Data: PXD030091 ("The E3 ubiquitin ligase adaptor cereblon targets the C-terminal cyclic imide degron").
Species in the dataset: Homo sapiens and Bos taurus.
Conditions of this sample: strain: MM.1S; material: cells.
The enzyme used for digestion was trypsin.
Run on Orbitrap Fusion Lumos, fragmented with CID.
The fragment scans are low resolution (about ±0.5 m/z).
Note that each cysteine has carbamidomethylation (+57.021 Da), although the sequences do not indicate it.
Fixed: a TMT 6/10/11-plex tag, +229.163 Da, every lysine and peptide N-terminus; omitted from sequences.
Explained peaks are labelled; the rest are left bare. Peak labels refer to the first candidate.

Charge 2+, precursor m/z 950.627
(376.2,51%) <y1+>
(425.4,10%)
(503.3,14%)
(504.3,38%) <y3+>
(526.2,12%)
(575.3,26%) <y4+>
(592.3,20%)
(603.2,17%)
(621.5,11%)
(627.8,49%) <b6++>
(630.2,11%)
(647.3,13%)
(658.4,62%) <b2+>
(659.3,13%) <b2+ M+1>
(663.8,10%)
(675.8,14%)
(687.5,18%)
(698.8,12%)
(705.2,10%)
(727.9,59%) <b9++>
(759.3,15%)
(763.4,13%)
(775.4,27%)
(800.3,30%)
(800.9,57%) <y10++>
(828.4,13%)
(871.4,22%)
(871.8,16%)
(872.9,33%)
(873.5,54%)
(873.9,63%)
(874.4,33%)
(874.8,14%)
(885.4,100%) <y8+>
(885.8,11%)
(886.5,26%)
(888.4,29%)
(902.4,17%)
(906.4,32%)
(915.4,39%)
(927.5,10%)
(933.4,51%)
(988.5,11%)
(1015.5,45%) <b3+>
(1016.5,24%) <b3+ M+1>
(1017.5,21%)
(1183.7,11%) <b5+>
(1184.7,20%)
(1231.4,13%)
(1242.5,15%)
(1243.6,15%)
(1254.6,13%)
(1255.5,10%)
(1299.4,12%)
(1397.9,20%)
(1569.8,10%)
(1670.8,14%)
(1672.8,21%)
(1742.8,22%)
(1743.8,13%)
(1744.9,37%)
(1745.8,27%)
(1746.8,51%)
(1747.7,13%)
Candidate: AKKPAAAAGAK
Certainty: 99%
Other possibilities: -
Molecular formula: C75[13C]16H158N18[15N]4O20 | Theoretical neutral mass: 1899.2441 Da | Neutral mass: 1899.239 Da | Order not fixed by the main ion series: P4-A5